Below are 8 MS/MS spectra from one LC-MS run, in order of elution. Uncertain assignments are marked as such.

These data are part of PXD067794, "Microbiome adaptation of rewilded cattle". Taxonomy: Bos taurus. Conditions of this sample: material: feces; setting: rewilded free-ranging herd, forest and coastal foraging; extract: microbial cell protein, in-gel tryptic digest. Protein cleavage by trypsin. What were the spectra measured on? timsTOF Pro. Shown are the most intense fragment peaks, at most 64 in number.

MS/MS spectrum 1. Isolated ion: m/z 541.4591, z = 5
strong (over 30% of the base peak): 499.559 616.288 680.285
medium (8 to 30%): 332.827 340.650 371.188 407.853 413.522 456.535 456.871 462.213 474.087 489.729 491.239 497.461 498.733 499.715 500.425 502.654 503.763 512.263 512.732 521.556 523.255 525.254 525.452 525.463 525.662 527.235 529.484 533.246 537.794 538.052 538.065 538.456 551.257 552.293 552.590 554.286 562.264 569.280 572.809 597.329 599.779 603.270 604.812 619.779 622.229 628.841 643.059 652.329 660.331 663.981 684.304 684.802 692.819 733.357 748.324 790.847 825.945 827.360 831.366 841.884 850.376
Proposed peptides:
* HTTERDFHVDEQTTVKVPM(ox)M(ox)NR | probable, 90%
Intensity explained: 41%; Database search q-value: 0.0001; Stretches of unproven order: H1-H8, V15-V17, P18-R22
Fragment matches: y5+ at 680.29, y5++ at 340.65, y8++ at 503.76, y9++ at 554.29, y10++ at 604.81, y12++ at 733.36, b8++ at 512.73, b9++ at 562.26, b10++ at 619.78, b10+++ at 413.52, b11++ at 684.30, b11+++ at 456.54, b12++ at 748.32, y5-CH4SO+ at 616.29, y10-CH4SO++ at 572.81, y11-NH3++ at 660.33, p-NH3^5 at 538.05, b11+++ isotope at 456.87, b11++ isotope at 684.80

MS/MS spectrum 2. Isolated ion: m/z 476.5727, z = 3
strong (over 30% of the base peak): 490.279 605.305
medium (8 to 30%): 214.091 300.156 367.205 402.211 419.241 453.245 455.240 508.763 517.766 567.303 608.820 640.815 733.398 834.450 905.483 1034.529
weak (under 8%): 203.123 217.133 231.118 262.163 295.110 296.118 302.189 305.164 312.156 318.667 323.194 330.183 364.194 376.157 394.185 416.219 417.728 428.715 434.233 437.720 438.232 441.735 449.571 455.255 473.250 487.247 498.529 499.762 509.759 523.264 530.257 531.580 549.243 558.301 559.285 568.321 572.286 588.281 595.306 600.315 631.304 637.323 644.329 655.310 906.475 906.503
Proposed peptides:
* FM(ox)VEATKDAPFR | confident, 99%
Intensity explained: 73%; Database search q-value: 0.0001; Stretches of unproven order: P10-R12
Fragment matches: y3+ at 419.24, y4+ at 490.28, y5+ at 605.31, y6+ at 733.40, y6++ at 367.21, y7+ at 834.45, y7++ at 417.73, y8+ at 905.48, y8++ at 453.25, y9+ at 1034.53, y9++ at 517.77, y10++ at 567.30, y11++ at 640.82, b2+ at 295.11, b3+ at 394.19, y2-NH3+ at 305.16, y3-NH3+ at 402.21, y4-NH3+ at 473.25, y5-NH3+ at 588.28, y9-H2O++ at 508.76, y10-H2O++ at 558.30, y11-CH4SO++ at 608.82, b3-CH4SO+ at 330.18, p-CH4SO+++ at 455.24, int(VEA) at 300.16, int(M(ox)VE) at 376.16

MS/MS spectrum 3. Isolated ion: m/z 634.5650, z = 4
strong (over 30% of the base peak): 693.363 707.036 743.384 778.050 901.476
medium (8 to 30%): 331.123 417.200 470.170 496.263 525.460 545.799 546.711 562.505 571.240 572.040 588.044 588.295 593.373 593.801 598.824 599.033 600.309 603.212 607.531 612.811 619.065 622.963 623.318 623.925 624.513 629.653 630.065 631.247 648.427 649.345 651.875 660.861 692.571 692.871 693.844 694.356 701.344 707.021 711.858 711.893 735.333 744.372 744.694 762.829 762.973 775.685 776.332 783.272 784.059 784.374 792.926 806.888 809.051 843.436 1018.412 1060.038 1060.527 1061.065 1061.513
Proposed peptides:
* SVTEFNGDTVTSTM(ox)TKGDVVFKR | probable, 90%
Intensity explained: 29%; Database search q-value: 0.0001; Stretches of unproven order: T3-E4, F5-G7, M14-D18, V19-R23
Fragment matches: y5+ at 648.43, y10++ at 598.82, y11++ at 649.35, y12++ at 692.87, y13++ at 743.38, y14++ at 792.93, y15++ at 843.44, y19++ at 1060.04, y19+++ at 707.02, y21++++ at 588.04, y22++++ at 612.81, b4+ at 417.20, b7+ at 735.33, p-H2O++++ at 630.07, y21++++ isotope at 588.30

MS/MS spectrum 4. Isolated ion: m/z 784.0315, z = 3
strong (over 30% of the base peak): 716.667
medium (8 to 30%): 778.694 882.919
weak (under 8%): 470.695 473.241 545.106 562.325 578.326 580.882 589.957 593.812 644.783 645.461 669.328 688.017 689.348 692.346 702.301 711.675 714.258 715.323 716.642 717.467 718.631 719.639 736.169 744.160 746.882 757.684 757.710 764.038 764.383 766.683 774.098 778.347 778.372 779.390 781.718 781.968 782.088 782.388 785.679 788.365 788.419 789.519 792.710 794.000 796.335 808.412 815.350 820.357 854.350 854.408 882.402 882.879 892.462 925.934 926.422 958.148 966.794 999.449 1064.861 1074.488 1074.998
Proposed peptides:
* TTPEASGAPSSDAISRLEEEM(ox)R | possible, 60%
Fragment matches: y16++ at 882.40, y17++ at 925.93, y20++ at 1074.49, y20+++ at 716.67, b8+ at 715.32, p-NH3+++ at 778.35, y20++ isotope at 1075.00

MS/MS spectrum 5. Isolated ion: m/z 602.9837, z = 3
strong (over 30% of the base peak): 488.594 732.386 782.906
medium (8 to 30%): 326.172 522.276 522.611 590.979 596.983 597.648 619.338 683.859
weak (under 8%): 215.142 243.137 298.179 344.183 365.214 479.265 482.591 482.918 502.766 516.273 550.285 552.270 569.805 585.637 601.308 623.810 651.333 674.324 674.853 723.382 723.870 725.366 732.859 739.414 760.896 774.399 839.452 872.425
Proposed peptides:
* ELTPEVRENFINFAK | confident, 99%
Intensity explained: 82%; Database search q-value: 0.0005; Stretches of unproven order: R7-N9, F10-I11, N12-K15
Fragment matches: y4+ at 479.27, y6+ at 739.41, y9++ at 569.81, y10++ at 619.34, y11++ at 683.86, y12++ at 732.39, y12+++ at 488.59, y13++ at 782.91, y13+++ at 522.28, y14++ at 839.45, b2+ at 243.14, b3+ at 344.18, y11-H2O++ at 674.85, y12-H2O++ at 723.38, y12-NH3++ at 723.87, y13-NH3++ at 774.40, b3-H2O+ at 326.17, b5-H2O+ at 552.27, b6-H2O+ at 651.33, p-H2O+++ at 596.98, y13+++ isotope at 522.61

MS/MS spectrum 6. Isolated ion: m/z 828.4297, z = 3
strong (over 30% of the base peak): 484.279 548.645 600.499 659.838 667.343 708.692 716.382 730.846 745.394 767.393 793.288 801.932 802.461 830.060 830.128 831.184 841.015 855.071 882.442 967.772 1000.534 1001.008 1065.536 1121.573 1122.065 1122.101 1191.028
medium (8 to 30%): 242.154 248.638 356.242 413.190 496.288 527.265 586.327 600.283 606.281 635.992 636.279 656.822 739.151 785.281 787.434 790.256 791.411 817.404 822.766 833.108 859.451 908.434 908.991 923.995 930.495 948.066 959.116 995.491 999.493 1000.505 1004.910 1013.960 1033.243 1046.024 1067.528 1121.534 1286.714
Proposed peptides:
* LQLEPGKEYLIM(ox)GLDGATYDLK | probable, 90%
Intensity explained: 18%; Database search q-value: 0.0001; Stretches of unproven order: L1-Q2, L3-E4, P5-L10, L14-D15, G16-K22
Fragment matches: y7+ at 767.39, y9+ at 995.49, y11++ at 600.28, y12++ at 656.82, y18++ at 1000.51, y20++ at 1121.57, b2+ at 242.15, b4+ at 484.28, b10++ at 586.33, b12++ at 716.38, b19-H2O++ at 1046.02, p-NH3+++ at 822.77

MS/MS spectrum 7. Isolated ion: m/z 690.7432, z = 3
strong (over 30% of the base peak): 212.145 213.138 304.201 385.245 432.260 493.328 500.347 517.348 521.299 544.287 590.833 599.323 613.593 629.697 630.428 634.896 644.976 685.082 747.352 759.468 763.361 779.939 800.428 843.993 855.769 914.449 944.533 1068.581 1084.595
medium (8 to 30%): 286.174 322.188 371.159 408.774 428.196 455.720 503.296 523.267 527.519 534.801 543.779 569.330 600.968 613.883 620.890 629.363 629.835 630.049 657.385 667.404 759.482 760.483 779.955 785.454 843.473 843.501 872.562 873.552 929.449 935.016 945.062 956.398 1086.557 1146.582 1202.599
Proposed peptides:
* AITVKGVDEATIIEILTKR | probable, 90%
Intensity explained: 21%; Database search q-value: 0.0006; Stretches of unproven order: A1-T3, K5-T11, L16-R19
Fragment matches: y4+ at 517.35, y5+ at 630.43, y6+ at 759.47, y7+ at 872.56, y8++ at 493.33, y15++ at 843.50, b3+ at 286.17, b4+ at 385.25, b12-H2O++ at 590.83

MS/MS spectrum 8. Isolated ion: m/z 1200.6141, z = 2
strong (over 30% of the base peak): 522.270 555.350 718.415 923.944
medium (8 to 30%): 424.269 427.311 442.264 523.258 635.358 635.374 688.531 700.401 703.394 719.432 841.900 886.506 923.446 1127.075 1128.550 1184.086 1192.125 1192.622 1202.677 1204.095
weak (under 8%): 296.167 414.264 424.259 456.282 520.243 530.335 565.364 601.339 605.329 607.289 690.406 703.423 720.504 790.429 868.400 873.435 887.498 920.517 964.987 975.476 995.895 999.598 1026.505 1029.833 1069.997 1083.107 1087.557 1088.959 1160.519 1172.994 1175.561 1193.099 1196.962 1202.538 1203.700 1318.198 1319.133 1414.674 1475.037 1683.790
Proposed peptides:
* VQTLIYPALQNFDFDLPSYR | probable, 90%
Intensity explained: 46%; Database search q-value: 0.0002; Stretches of unproven order: V1-L4, P7-A8, Q10-D15, P17-R20
Fragment matches: y4+ at 522.27, y5+ at 635.36, y14++ at 841.90, y15++ at 923.45, b4+ at 442.26, b5+ at 555.35, b6+ at 718.42, b8+ at 886.51, b9+ at 999.60, b4-H2O+ at 424.26, b6-H2O+ at 700.40, p-NH3++ at 1192.13, int(QTLI) at 456.28, p-NH3++ isotope at 1192.62